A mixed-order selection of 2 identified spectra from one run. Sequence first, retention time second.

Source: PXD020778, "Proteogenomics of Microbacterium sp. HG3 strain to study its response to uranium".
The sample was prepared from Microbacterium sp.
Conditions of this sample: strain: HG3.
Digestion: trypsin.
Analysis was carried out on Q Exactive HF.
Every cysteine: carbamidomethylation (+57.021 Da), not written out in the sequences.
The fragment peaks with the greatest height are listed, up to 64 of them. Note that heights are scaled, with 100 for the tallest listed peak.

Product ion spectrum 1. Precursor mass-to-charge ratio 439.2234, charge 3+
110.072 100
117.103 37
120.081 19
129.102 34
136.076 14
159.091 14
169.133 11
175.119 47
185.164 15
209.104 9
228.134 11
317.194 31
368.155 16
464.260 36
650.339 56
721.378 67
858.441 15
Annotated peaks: {"175.119": "y1 +R", "317.194": "y3 +AA", "464.260": "y4 +F", "650.339": "y5 +W", "721.378": "y6 +A", "858.441": "y7 +H", "228.134": "b2 +VQ", "209.104": "internal-HA", "368.155": "internal-TEH", "110.072": "H immonium", "120.081": "F immonium", "159.091": "W immonium"}
Top hit: VQTEHAWFAAR (confidence 99%)
RT (min): 31.9

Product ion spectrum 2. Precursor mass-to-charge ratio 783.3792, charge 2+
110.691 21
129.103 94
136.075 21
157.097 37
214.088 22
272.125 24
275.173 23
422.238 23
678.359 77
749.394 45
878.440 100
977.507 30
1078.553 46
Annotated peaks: {"275.173": "y3 +GAK", "422.238": "y4 +F", "678.359": "y7 +GQA", "749.394": "y8 +A", "878.440": "y9 +E", "977.507": "y10 +V", "1078.553": "y11 +T", "157.097": "b2 +GV", "272.125": "b3 +D", "129.103": "a2"}
Top hit: GVDSETVEAGQAFGAK (confidence 99%)
RT (min): 42.6